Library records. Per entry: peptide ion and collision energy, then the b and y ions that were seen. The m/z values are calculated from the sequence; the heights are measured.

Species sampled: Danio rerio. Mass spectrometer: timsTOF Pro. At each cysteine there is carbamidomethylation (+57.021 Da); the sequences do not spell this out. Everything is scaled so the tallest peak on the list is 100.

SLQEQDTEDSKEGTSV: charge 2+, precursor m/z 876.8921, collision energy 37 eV
-----
329.182=100% "b3+"
363.187=83% "y4+"
458.225=73% "b4+"
306.166=73% "y3+"
822.384=61% "y8+"
802.358=51% "b7+"
701.310=45% "b6+"
1046.427=37% "b9+"
1052.474=29% "y10+"
1261.554=27% "b11+"
205.118=26% "y2+"
620.325=24% "y6+"
1295.560=22% "y12+"
586.283=22% "b5+"
1167.501=21% "y11+"
1424.602=19% "y13+"
492.230=18% "y5+"
1133.459=18% "b10+"
931.400=15% "b8+"
707.357=8% "y7+"
951.427=8% "y9+"
1447.618=8% "b13+"
-----

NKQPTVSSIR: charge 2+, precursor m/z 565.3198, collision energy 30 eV
-----
371.204=100% "b3+"
462.267=61% "y4+"
759.436=41% "y7+"
887.495=27% "y8+"
243.145=27% "b2+"
375.235=20% "y3+"
561.336=19% "y5+"
662.383=18% "y6+"
668.373=14% "b6+"
468.257=6% "b4+"
-----

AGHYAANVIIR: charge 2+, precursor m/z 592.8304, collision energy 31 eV
-----
756.473=100% "y7+"
919.536=62% "y8+"
685.436=49% "y6+"
897.458=20% "b9+"
500.355=19% "y4+"
614.398=18% "y5+"
1010.542=16% "b10+"
266.125=13% "b3+"
500.225=13% "b5+"
571.262=9% "b6+"
401.287=7% "y3+"
429.188=7% "b4+"
784.374=7% "b8+"
1056.595=7% "y9+"
288.203=6% "y2+"
685.305=6% "b7+"
-----